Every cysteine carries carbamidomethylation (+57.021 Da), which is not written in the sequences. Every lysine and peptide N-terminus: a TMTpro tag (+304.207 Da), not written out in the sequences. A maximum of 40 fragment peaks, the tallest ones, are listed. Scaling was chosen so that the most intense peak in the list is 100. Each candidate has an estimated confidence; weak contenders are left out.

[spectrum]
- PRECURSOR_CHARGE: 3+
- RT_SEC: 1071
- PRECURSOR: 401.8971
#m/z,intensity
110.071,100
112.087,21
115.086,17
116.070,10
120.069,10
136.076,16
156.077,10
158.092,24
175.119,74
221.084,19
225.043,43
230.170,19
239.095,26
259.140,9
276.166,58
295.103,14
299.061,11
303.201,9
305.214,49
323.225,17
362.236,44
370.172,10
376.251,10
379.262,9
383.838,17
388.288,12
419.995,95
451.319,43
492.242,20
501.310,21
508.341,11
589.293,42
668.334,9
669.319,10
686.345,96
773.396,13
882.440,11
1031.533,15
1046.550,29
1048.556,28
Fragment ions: {"686.345": "y6", "175.119": "y1", "305.214": "cleaved tag", "362.236": "b1", "589.293": "y5", "158.092": "y1-NH3", "112.087": "R-NH3 immonium", "501.310": "b2-NH3", "492.242": "y4", "669.319": "y6-NH3", "668.334": "y6-H2O"}
Interpretation: GRPPSTER
Certainty: fairly high, 90%
Also possible: GRPPSETR (very low, 5%)
Modifications: only the fixed ones | Chemical formula: C44[13C]7H87N15[15N]2O16 | Matched intensity: 37% | Bond coverage: 5 of 7 | Protein: Histone-lysine N-methyltransferase 2A (Kmt2a, P55200) | Location: 302-309 | Protein's organism: Mus musculus | Measured neutral mass: 1202.669 Da | Residues whose order the peaks leave open: S5-E7

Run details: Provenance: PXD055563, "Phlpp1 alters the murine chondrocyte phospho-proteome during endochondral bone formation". The analysed material came from Mus musculus. Sample conditions: material: chondrocytes; extract: total protein (unenriched); fraction: 05. Proteins were digested with trypsin. Acquisition was done on Orbitrap Fusion Lumos.